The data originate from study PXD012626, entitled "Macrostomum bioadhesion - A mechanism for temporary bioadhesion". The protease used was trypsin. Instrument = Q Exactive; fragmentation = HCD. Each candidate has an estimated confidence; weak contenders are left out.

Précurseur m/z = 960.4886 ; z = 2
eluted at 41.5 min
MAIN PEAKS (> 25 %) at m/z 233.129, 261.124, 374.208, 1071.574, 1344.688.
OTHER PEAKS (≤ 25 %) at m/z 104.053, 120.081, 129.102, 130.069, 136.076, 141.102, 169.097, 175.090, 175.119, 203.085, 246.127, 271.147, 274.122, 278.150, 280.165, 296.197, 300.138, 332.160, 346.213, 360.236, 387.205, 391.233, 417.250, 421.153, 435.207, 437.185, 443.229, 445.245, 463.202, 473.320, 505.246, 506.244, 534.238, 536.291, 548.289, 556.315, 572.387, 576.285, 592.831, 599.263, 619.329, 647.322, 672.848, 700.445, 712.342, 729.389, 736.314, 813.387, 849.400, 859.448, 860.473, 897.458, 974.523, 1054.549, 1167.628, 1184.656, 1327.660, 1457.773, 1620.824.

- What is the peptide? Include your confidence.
  MAPYLC(cam)LPNC(cam)QVLGKR
Reliability: 0.99

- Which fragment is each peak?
  104.053 imm M; 136.076 imm Y; 141.102 int(AP-28); 169.097 int(AP); 175.090 a2; 175.119 y1; 203.085 b2; 233.129 int(PY-28); 246.127 int(LC(cam)-28); 261.124 int(PY); 274.122 int(LC(cam)); 300.138 b3; 332.160 int(APY); 360.236 y3; 374.208 int(PYL); 387.205 int(LC(cam)L); 435.207 a4; 437.185 int(YLC(cam)); 445.245 int(APYL); 463.202 b4; 473.320 y4; 534.238 int(PYLC(cam)); 536.291 y9^2+; 548.289 a5; 572.387 y5; 576.285 b5; 592.831 y10^2+; 599.263 int(PNC(cam)QV); 647.322 int(PYLC(cam)L); 672.848 y11^2+; 700.445 y6; 712.342 int(PNC(cam)QVL); 729.389 y12^2+; 736.314 b6; 849.400 b7; 859.448 y14^2+; 860.473 y7; 974.523 y8; 1054.549 y9-17; 1071.574 y9; 1167.628 y10-17; 1184.656 y10; 1327.660 y11-17; 1344.688 y11; 1457.773 y12; 1620.824 y13